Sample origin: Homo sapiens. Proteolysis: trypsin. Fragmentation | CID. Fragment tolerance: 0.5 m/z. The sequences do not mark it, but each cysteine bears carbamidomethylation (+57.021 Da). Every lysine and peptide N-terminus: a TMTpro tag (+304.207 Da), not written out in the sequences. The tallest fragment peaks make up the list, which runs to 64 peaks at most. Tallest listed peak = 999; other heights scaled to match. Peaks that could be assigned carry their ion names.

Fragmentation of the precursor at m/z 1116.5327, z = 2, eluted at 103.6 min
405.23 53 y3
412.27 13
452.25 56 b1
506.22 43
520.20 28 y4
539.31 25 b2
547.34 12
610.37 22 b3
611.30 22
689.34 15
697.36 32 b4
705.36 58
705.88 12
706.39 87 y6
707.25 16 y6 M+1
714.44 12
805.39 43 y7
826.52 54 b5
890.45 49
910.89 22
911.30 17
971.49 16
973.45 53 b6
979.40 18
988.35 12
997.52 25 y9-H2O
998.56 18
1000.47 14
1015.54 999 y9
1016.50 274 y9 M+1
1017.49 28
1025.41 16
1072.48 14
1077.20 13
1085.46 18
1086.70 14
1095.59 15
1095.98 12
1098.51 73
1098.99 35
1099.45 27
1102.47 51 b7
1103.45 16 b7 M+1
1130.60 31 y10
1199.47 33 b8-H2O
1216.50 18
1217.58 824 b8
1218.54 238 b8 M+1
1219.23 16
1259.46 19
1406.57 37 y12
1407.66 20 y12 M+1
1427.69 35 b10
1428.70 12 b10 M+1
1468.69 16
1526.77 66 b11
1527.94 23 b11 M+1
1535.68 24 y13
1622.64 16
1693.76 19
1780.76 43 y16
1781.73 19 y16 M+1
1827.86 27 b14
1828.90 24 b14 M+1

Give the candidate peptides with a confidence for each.
FSASEFEDPLVGEDTER
Match confidence: confident, 99%
Runners-up: none

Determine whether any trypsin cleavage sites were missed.
No.